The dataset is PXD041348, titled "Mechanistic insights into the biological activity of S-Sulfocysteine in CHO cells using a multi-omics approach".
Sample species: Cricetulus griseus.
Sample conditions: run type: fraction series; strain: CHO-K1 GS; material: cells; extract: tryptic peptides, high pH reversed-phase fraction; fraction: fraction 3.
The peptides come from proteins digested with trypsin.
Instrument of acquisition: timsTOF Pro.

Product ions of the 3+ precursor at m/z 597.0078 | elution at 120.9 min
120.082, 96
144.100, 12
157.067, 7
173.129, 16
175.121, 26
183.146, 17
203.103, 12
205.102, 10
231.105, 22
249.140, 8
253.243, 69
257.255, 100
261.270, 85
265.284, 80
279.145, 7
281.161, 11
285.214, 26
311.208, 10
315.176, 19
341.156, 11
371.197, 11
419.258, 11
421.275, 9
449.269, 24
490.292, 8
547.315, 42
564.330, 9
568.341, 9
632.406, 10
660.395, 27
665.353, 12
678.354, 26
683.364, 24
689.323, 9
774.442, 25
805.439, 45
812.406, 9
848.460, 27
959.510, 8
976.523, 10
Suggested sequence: [TMTpro]-NAGLNPISTVTELR
Confidence: high
Precursor error: -2.8 ppm
Termini: one end was not made by the enzyme
Stretches of unproven order: P6-I7, S8-L13
Peaks accounted for:
y1	175.121
b1	419.258
b2	490.292
b3	547.315
a4	632.406
b4	660.395
b5	774.442
y7	805.439